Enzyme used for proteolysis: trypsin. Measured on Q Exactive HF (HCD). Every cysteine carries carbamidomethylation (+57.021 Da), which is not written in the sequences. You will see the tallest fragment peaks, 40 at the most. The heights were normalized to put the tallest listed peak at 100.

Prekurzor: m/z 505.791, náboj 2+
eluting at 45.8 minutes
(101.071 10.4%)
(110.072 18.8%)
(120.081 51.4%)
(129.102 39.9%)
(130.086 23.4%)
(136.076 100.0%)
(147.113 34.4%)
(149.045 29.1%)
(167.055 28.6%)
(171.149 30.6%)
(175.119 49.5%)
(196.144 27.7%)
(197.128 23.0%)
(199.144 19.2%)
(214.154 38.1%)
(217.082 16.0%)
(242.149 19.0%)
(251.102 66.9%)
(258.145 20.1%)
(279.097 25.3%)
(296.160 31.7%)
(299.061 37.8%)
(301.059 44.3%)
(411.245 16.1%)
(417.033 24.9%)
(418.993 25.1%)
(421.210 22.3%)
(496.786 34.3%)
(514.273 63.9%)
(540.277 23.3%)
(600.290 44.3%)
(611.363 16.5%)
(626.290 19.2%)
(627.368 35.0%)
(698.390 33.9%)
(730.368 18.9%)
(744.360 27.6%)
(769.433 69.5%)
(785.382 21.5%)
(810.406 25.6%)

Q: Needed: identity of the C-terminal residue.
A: Arginine [R].

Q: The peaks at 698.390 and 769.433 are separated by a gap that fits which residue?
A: Gap: 71.043 | Match: alanine (A) | Residue mass: 71.037

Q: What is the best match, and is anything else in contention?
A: QLAALGGQPR (99%)

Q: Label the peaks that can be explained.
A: 175.119: y1, 514.273: y5, 698.390: y7, 769.433: y8, 242.149: b2, 296.160: b3-NH3, 101.071: a1, 214.154: a2, 496.786: precursor-H2O²⁺